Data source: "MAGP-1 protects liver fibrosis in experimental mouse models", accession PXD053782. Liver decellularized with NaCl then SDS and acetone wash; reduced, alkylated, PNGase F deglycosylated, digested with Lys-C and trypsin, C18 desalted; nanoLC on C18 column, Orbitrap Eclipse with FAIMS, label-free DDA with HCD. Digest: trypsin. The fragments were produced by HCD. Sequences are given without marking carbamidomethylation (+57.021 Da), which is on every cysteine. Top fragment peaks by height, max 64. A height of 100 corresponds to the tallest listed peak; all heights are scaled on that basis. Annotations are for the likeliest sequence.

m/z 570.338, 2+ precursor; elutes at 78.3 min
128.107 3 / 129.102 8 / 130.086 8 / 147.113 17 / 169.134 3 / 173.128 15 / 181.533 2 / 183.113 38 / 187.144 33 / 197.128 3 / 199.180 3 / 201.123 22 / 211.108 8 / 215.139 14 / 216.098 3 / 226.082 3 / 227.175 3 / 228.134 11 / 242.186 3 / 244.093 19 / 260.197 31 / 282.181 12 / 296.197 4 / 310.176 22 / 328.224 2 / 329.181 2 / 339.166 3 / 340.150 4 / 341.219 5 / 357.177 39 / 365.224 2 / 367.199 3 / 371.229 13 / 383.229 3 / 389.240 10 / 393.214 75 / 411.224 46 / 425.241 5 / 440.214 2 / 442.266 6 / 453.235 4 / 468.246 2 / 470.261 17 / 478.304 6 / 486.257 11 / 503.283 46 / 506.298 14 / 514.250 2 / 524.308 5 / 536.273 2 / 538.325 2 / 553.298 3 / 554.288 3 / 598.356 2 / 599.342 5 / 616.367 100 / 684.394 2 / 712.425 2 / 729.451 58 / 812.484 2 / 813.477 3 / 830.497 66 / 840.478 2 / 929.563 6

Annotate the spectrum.
* 129.102 = y1-H2O
* 130.086 = y1-NH3
* 147.113 = y1
* 173.128 = internal VT-CO
* 183.113 = a2
* 187.144 = internal TL-CO
* 197.128 = internal TL-H2O
* 199.180 = internal LL-CO
* 201.123 = internal VT
* 211.108 = b2
* 215.139 = internal TL
* 216.098 = internal NE-CO
* 226.082 = internal NE-H2O
* 227.175 = internal LL
* 228.134 = internal LN
* 242.186 = y2-H2O
* 244.093 = internal NE
* 260.197 = y2
* 282.181 = a3
* 310.176 = b3
* 328.224 = internal TLL
* 339.166 = internal LNE-H2O
* 341.219 = internal LLN
* 357.177 = internal LNE
* 371.229 = y3-H2O
* 383.229 = a4
* 389.240 = y3
* 393.214 = b4-H2O
* 411.224 = b4
* 442.266 = internal TLLN
* 470.261 = internal LLNE
* 486.257 = y4-NH3
* 503.283 = y4
* 506.298 = b5-H2O
* 524.308 = b5
* 598.356 = y5-H2O
* 599.342 = y5-NH3
* 616.367 = y5
* 712.425 = y6-NH3
* 729.451 = y6
* 812.484 = y7-H2O
* 813.477 = y7-NH3
* 830.497 = y7
* 929.563 = y8

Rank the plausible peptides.
(pyro)-QVVTLLNELK - near certain

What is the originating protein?
3-ketoacyl-CoA thiolase A, peroxisomal (Acaa1a, Q921H8), residues 386 to 395; it is shared, with other genes numbering 1.